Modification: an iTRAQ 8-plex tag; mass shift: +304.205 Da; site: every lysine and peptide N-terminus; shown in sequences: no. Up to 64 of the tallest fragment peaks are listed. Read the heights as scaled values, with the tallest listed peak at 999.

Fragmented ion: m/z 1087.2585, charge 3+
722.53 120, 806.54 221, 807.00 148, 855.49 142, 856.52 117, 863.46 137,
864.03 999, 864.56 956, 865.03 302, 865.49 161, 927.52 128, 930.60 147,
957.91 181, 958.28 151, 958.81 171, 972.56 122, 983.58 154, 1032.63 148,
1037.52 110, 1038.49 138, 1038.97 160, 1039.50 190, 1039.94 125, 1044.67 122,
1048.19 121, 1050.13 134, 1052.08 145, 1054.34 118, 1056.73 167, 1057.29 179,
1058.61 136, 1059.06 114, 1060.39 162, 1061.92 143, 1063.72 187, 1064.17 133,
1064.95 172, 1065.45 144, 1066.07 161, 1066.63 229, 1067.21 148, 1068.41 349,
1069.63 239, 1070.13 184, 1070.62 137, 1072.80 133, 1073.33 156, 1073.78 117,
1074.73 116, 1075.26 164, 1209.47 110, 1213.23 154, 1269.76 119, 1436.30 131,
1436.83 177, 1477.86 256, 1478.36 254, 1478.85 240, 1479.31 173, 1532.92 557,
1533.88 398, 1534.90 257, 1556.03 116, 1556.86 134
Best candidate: N[+0.9840]GFIQSLKDDPSQSANLLAEAK
Confidence in the match: 15%
Alternatives: NGFIQSLKDDPSQSAN[+0.9840]LLAEAK, probability 10%; NGFIQSLKDDPSQ[+0.9840]SANLLAEAK, probability 10%; NGFIQ[+0.9840]SLKDDPSQSANLLAEAK, probability 5%
Same sequence; the site is what is uncertain.
Neutral mass: 3258.754 Da
Identified fragments for the first candidate:
* 722.53 = y4+
* 1532.92 = y12+
* 1065.45 = b7+
* 807.00 = b9++
* 864.56 = b10++
* 1064.17 = b14++
* 1213.23 = b17++
* 1269.76 = b18++
* 930.60 = y6-H2O+
* 1044.67 = y7-H2O+
* 1533.88 = y12+ 13C

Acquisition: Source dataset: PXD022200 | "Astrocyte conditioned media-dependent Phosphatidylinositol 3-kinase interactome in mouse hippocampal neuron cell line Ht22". The sample originates from Mus musculus. The proteins had been digested by trypsin. Acquisition details: instrument Orbitrap Fusion, fragmentation CID. Expect fragment mass errors of up to 0.5 m/z.